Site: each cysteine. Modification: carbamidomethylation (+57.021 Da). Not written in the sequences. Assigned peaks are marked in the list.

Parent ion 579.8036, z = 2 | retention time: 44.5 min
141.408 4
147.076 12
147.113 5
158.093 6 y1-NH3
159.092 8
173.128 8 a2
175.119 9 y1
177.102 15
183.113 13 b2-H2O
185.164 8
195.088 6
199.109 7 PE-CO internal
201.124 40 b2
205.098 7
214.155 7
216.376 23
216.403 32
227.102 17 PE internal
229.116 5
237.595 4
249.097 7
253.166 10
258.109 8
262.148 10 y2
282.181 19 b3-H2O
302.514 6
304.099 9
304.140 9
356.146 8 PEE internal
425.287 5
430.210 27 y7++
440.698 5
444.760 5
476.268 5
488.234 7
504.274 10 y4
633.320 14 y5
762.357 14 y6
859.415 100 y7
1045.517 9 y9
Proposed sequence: LSVPEELESR, confident, 99%
Modified residues: none
Molecular formula: C49H83N13O19
Calculated mass: 1157.5928 Da
Error: -0.1 ppm
Matched intensity: 60%
Backbone bonds with an ion: 8 of 9
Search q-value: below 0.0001
Protein's organism: Bos taurus
Order not shown by the fragments: L7-E8

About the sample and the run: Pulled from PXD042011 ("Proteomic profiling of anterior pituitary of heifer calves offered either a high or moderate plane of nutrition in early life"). Source species: Bos taurus. Experimental condition: material: anterior pituitary; treatment: high plane of nutrition; time: 21 weeks of age. Enzyme used for proteolysis: trypsin. Note that the data were acquired on Q Exactive HF with HCD fragmentation.